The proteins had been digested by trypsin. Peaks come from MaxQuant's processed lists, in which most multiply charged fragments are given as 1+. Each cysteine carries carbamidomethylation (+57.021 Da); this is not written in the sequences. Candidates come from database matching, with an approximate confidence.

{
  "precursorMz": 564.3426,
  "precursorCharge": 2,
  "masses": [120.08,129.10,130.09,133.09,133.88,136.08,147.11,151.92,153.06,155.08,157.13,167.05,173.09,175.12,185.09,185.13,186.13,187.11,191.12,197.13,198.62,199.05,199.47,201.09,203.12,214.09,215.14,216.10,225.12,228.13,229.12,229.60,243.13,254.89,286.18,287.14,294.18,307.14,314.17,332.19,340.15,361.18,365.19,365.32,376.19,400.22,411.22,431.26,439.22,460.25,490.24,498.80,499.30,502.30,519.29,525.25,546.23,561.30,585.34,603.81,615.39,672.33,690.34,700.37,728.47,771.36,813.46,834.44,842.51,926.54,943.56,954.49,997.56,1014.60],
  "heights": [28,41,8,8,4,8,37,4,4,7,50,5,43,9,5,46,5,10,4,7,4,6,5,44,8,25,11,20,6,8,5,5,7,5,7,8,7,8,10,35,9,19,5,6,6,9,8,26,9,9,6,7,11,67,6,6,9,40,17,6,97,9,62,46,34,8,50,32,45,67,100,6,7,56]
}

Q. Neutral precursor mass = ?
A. From (m/z − 1.00728) × 2 we get 1126.671 Da.

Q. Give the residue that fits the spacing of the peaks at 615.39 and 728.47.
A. That is a gap of 113.08, so it matches leucine or isoleucine (L/I) (residue mass 113.08).

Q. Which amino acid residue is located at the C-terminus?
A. It is lysine (K).

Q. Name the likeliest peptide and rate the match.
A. IATNLLAVGQK
Confidence: high

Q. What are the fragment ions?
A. 943.56 = y9 | 615.39 = y6 | 502.30 = y5 | 926.54 = y9-NH3 | 1014.60 = y10 | 157.13 = a2 | 185.13 = b2 | 842.51 = y8 | 173.09 = int. AT | 129.10 = y1-H2O | 147.11 = y1 | 332.19 = y3 | 728.47 = y7 | 431.26 = y4 | 216.10 = int. TN | 400.22 = b4 | 287.14 = int. ATN | 228.13 = int. NL | 130.09 = y1-NH3 | 155.08 = int. AT-H2O | 498.80 = y10-H2O²⁺ | 286.18 = b3 | 997.56 = y10-NH3

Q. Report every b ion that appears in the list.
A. b2, b3 and b4.

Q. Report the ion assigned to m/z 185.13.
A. Assignment for m/z 185.13: b2, i.e. the first 2 residues (IA), charge 1+.

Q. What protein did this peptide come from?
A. Transcription factor E2F5-like (LOC113504507, A0A7E5WPP0, Trichoplusia ni), residues 36 to 46.